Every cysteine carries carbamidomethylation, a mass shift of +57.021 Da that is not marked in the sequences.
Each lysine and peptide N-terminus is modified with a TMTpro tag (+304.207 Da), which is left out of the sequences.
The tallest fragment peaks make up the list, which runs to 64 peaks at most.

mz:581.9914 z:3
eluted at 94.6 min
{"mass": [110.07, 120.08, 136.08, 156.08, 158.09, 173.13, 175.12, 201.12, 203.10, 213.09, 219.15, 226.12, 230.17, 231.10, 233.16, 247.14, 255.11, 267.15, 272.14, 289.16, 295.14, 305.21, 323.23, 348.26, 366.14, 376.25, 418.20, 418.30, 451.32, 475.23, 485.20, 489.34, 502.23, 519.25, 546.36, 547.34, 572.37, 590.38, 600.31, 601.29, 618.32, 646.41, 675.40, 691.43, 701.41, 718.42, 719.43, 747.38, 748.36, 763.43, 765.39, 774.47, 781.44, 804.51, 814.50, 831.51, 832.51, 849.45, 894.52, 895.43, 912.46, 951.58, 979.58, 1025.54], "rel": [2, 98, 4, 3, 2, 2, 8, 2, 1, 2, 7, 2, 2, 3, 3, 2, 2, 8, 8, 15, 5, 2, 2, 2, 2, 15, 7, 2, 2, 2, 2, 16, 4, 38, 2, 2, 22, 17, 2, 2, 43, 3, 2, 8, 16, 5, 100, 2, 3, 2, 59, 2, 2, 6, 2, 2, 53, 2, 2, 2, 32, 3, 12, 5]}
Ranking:
1. ALTELFFVTENR: confident
PTMs: only the fixed ones; Formula: C74[13C]7H127N17[15N]2O23; Calculated monoisotopic mass: 1742.9528 Da; Precursor error: -0.2 ppm; Share of listed intensity explained: 92%; Taxon: Rattus norvegicus; Observed mass: 1742.952 Da
Ions assigned:
| m/z | ion |
|---|---|
| 120.08 | imm. F |
| 158.09 | y1-NH3 |
| 173.13 | int(VT-CO) |
| 175.12 | y1 |
| 201.12 | int(VT) |
| 203.10 | int(TE-CO) |
| 213.09 | int(TE-H2O) |
| 219.15 | int(FV-CO) |
| 231.10 | int(TE) |
| 247.14 | int(FV) |
| 267.15 | int(FF-CO) |
| 272.14 | y2-NH3 |
| 289.16 | y2 |
| 295.14 | int(FF) |
| 305.21 | tag ion |
| 348.26 | a1 |
| 376.25 | b1 |
| 418.20 | y3 |
| 489.34 | b2 |
| 502.23 | y4-NH3 |
| 519.25 | y4 |
| 572.37 | b3-H2O |
| 590.38 | b3 |
| 600.31 | y5-H2O |
| 601.29 | y5-NH3 |
| 618.32 | y5 |
| 691.43 | a4 |
| 701.41 | b4-H2O |
| 719.43 | b4 |
| 747.38 | y6-H2O |
| 748.36 | y6-NH3 |
| 765.39 | y6 |
| 804.51 | a5 |
| 814.50 | b5-H2O |
| 832.51 | b5 |
| 895.43 | y7-NH3 |
| 912.46 | y7 |
| 951.58 | a6 |
| 979.58 | b6 |
| 1025.54 | y8 |

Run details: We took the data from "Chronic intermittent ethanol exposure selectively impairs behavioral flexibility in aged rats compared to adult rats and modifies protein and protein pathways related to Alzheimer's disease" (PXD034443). Sampled organism(s): Rattus norvegicus. Conditions of this sample: material: hippocampus; time: aged (70 weeks old at start); tmt mix: ethanol gavage and water gavage rats; fraction: 13. Digestion was done with trypsin. Acquired on Q Exactive HF.